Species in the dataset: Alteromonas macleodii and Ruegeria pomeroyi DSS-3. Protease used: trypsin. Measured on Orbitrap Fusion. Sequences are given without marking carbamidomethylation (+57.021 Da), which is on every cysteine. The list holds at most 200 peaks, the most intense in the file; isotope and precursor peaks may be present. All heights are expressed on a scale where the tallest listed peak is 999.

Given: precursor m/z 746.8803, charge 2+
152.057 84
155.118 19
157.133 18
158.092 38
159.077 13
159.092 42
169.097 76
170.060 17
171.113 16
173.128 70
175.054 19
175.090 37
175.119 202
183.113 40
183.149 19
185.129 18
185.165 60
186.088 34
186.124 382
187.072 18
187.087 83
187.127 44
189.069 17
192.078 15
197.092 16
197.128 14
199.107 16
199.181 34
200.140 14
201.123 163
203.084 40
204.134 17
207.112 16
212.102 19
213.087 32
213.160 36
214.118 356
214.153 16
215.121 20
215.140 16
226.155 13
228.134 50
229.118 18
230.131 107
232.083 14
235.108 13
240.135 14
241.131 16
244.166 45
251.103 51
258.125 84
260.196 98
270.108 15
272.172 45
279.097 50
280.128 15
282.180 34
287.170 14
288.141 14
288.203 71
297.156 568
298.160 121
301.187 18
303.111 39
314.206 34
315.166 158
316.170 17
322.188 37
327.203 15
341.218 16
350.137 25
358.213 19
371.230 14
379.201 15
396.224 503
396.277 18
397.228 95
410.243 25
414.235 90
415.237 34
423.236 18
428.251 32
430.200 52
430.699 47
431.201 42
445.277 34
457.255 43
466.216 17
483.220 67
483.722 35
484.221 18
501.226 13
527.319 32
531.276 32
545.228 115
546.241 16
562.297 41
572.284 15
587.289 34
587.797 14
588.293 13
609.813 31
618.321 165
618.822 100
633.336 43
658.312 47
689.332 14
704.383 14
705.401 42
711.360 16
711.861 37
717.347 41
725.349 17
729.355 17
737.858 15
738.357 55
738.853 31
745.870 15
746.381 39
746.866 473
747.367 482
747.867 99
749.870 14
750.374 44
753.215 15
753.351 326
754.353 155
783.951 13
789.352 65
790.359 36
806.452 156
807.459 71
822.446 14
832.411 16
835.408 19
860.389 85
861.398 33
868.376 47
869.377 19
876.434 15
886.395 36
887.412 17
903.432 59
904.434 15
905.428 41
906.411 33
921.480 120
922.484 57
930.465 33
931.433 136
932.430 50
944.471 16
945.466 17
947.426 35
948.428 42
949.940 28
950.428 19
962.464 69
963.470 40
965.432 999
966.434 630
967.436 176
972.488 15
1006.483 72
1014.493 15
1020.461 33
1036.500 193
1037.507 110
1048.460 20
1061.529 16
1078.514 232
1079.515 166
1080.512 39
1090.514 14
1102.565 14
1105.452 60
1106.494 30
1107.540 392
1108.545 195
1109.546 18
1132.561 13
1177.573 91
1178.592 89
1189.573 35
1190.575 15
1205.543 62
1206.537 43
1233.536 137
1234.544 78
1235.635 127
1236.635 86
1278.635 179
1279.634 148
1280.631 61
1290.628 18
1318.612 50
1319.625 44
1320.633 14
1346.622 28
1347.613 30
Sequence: AWKADDTGNLVFR, very high
Chemical formula: C67H101N19O20
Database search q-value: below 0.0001
Species: Ruegeria pomeroyi
Residues whose order the peaks leave open: G8-V11
Peak annotations:
mz,ion
158.092,y1-NH3
159.092,imm W
175.119,y1
230.131,a2
258.125,b2
322.188,y2
457.255,b4
572.284,b5
609.813,y11-NH3++
618.321,y11++
618.822,y11++ iso1
705.401,y6
711.360,y12++
738.357,prec-NH3++
738.853,prec-NH3++ iso1
806.452,y7
807.459,y7 iso1
921.480,y8
922.484,y8 iso1
1036.500,y9
1037.507,y9 iso1
1090.514,y10-NH3
1107.540,y10
1108.545,y10 iso1
1109.546,y10 iso2
1235.635,y11
1236.635,y11 iso1
Probable co-eluting peptide: NVTVIPDGSGEFTR, charge 2, m/z 746.37; its peaks: b2 214.118, b3 315.166, b4 414.235, y3 423.236, b5 527.319, y7 753.351, y8 868.376, y9 965.432, y10 1078.514, y12 1278.635